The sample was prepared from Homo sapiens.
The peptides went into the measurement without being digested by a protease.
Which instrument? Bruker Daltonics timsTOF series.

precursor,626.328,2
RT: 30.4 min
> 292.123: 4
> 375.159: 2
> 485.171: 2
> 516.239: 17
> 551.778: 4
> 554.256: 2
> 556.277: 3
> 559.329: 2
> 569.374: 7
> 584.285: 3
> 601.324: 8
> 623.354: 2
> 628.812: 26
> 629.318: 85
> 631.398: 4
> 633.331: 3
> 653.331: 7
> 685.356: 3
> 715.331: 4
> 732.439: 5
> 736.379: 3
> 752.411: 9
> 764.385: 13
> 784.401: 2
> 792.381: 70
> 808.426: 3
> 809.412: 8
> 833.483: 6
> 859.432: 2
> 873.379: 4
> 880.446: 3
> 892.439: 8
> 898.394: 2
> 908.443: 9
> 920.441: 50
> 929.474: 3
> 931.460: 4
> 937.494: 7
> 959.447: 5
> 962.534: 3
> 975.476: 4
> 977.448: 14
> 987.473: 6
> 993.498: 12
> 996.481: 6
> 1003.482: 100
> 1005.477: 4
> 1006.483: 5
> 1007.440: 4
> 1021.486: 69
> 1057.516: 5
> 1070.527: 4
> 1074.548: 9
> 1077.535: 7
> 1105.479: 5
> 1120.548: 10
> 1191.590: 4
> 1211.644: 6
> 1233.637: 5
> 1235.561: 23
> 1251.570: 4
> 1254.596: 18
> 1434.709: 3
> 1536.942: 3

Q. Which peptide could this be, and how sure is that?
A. RETEIYQTVL (almost certain)

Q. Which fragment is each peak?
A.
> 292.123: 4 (internal YQ)
> 375.159: 2 (?)
> 485.171: 2 (?)
> 516.239: 17 (b4)
> 551.778: 4 (b9-H2O++)
> 554.256: 2 (?)
> 556.277: 3 (?)
> 559.329: 2 (?)
> 569.374: 7 (?)
> 584.285: 3 (?)
> 601.324: 8 (a5)
> 623.354: 2 (?)
> 628.812: 26 (?)
> 629.318: 85 (b5)
> 631.398: 4 (?)
> 633.331: 3 (?)
> 653.331: 7 (?)
> 685.356: 3 (?)
> 715.331: 4 (?)
> 732.439: 5 (?)
> 736.379: 3 (?)
> 752.411: 9 (?)
> 764.385: 13 (a6)
> 784.401: 2 (?)
> 792.381: 70 (b6)
> 808.426: 3 (?)
> 809.412: 8 (?)
> 833.483: 6 (?)
> 859.432: 2 (?)
> 873.379: 4 (?)
> 880.446: 3 (?)
> 892.439: 8 (a7)
> 898.394: 2 (?)
> 908.443: 9 (?)
> 920.441: 50 (b7)
> 929.474: 3 (?)
> 931.460: 4 (?)
> 937.494: 7 (?)
> 959.447: 5 (?)
> 962.534: 3 (?)
> 975.476: 4 (?)
> 977.448: 14 (?)
> 987.473: 6 (?)
> 993.498: 12 (a8)
> 996.481: 6 (?)
> 1003.482: 100 (b8-H2O)
> 1005.477: 4 (?)
> 1006.483: 5 (?)
> 1007.440: 4 (?)
> 1021.486: 69 (b8)
> 1057.516: 5 (?)
> 1070.527: 4 (?)
> 1074.548: 9 (?)
> 1077.535: 7 (y9-H2O)
> 1105.479: 5 (?)
> 1120.548: 10 (b9)
> 1191.590: 4 (?)
> 1211.644: 6 (?)
> 1233.637: 5 (?)
> 1235.561: 23 (?)
> 1251.570: 4 (?)
> 1254.596: 18 (?)
> 1434.709: 3 (?)
> 1536.942: 3 (?)

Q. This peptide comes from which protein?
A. Bone morphogenetic protein receptor type-1A (BMPR1A, P36894), residues 273 to 282 (not unique: other genes encoding it, 1).

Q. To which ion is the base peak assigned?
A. The peak at m/z 1003.482 is assigned to b8-H2O, which represents the first 8 residues (RETEIYQT), charge 1+ after loss of water.

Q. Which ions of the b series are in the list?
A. b4, b5, b6, b7, b8 and b9.

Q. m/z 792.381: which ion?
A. m/z 792.381 = b6; the first 6 residues (RETEIY), charge 1+.